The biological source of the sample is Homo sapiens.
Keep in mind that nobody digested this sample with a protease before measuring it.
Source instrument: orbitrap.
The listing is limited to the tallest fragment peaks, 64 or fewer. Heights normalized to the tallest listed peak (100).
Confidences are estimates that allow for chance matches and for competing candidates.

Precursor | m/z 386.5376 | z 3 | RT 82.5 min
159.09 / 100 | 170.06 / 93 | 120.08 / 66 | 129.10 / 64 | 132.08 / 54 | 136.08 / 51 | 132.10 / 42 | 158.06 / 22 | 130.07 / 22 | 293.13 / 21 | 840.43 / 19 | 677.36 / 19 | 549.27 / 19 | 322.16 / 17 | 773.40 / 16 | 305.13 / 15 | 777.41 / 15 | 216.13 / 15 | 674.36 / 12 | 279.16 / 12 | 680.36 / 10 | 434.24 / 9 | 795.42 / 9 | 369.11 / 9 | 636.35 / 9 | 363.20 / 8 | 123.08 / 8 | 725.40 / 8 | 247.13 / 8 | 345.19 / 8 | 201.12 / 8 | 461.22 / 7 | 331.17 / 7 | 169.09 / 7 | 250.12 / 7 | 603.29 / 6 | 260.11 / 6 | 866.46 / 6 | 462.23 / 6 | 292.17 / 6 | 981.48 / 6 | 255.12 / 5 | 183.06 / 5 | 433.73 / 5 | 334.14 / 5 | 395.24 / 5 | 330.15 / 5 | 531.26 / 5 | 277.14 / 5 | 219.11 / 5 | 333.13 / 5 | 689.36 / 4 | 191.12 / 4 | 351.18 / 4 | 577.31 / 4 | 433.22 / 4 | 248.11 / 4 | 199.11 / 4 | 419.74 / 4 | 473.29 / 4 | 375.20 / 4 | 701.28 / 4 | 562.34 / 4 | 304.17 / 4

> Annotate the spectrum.
immonium W = 159.09; immonium F = 120.08; immonium Y = 136.08; y1 = 132.10; b6 = 840.43; a2 = 322.16; y6 = 680.36; internal-SKFA = 434.24; internal-SKF = 363.20; y2 = 247.13; internal-SKF-18 = 345.19; b3-17 = 461.22; internal-KFAD = 462.23; internal-FAD = 334.14

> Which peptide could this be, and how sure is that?
WYKSKFADL
Probability: 95%

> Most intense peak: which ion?
The peak at m/z 159.09 is immonium W: the immonium ion of tryptophan.

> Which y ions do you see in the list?
y1, y2 and y6.

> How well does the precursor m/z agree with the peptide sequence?
The m/z calculates to 386.5378, so the error is -0.6 ppm.